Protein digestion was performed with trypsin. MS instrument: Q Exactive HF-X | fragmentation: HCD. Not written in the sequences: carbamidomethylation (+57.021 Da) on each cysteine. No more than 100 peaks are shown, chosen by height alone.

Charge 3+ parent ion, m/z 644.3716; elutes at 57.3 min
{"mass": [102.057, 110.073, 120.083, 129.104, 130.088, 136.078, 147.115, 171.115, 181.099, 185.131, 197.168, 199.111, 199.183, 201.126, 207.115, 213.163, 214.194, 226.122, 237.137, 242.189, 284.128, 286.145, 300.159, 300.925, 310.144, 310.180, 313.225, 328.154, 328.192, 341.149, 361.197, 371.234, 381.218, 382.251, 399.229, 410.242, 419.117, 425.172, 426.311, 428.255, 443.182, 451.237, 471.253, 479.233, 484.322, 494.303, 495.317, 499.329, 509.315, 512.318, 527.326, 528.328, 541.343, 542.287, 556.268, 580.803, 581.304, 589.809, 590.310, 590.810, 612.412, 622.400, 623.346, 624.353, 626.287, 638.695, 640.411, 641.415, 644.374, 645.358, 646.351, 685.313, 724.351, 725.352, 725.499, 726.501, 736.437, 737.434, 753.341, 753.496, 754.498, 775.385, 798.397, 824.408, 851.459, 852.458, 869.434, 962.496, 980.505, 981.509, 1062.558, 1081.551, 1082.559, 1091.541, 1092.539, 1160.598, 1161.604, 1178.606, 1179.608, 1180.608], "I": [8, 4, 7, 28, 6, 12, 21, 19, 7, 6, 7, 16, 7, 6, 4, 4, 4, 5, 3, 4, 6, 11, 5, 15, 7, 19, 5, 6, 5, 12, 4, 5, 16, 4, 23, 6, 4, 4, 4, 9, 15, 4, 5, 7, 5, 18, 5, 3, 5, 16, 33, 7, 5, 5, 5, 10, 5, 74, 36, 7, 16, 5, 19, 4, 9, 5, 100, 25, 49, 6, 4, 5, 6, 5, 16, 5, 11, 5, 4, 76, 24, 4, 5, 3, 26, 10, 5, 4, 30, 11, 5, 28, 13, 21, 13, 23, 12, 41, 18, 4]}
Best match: KLADVLLPTEDIELAYK - 99%
PTMs: none; Elemental formula: C89H147N19O28; Theoretical neutral mass: 1930.0663 Da; Precursor error: +13.8 ppm; Explained intensity: 82%; Bond coverage: 15 of 16; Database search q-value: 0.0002; Protein's organism: Carnobacterium maltaromaticum; Observed mass: 1930.093 Da
Ions assigned: 102.057 (imm(E)); 129.104 (y1-H2O); 130.088 (y1-NH3); 136.078 (imm(Y)); 147.115 (y1); 171.115 (internal PT-CO); 181.099 (internal PT-H2O); 185.131 (internal LA); 199.111 (internal PT); 213.163 (internal VL); 214.194 (a2); 242.189 (b2); 286.145 (internal ADV); 300.159 (internal LAD); 310.144 (internal PTE-H2O); 310.180 (y2); 313.225 (b3); 328.154 (internal PTE); 328.192 (internal DVL); 381.218 (y3); 399.229 (internal LADV); 410.242 (b4-H2O); 428.255 (b4); 443.182 (internal PTED); 471.253 (internal DIEL); 494.303 (y4); 499.329 (a5); 509.315 (b5-H2O); 527.326 (b5); 528.328 (b5 M+1); 556.268 (internal PTEDI); 580.803 (y10-H2O^2); 581.304 (y10-H2O^2 M+1); 589.809 (y10^2); 590.310 (y10^2 M+1); 590.810 (y10^2 M+2); 612.412 (a6); 622.400 (b6-H2O); 623.346 (y5); 624.353 (y5 M+1); 638.695 (p-NH3^3); 640.411 (b6); 641.415 (b6 M+1); 644.374 (p^3); 646.351 (y11^2); 685.313 (internal PTEDIE); 725.499 (a7); 726.501 (a7 M+1); 736.437 (y6); 737.434 (y6 M+1); 753.496 (b7); 754.498 (b7 M+1); 851.459 (y7); 852.458 (y7 M+1); 962.496 (y8-H2O); 980.505 (y8); 981.509 (y8 M+1); 1081.551 (y9); 1082.559 (y9 M+1); 1160.598 (y10-H2O); 1161.604 (y10-H2O M+1); 1178.606 (y10); 1179.608 (y10 M+1); 1180.608 (y10 M+2)